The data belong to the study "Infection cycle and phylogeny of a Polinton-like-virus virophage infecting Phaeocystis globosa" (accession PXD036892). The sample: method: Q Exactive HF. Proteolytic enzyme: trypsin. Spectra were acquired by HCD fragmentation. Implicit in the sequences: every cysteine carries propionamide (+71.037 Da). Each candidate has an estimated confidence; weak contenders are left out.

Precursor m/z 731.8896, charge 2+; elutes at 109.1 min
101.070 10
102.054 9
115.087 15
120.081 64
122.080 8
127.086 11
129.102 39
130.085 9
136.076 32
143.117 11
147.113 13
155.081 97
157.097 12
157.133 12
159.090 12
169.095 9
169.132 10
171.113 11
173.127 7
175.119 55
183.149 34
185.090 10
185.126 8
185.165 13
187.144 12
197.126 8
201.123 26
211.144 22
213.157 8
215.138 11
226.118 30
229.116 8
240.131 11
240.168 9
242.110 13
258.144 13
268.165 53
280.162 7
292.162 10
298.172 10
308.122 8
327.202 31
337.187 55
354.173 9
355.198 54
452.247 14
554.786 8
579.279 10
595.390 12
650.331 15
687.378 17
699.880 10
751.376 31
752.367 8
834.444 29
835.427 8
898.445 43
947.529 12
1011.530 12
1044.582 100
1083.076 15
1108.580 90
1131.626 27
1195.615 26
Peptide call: PGLSPIYTAVMASR
Chance of being right: 90%
Alternative assignments: none in contention
Mods: none; Chemical formula: C65H107N17O19S; Theoretical neutral mass: 1461.7650 Da; Mass error: -0.2 ppm; Matched intensity: 42%; Cleavages seen: 6 of 13; Source protein: Plasma membrane ATPase (PANT1444_LOCUS19068, A0A7S0I0Q1); Residues: 628-641
Fragment matches:
mz,ion
127.086,a2
136.076,imm. Y
155.081,b2
175.119,y1
240.168,a3
258.144,int(GLS)
268.165,b3
327.202,a4
337.187,b4-H2O
355.198,b4
452.247,b5
898.445,y8
1011.530,y9
1108.580,y10
1195.615,y11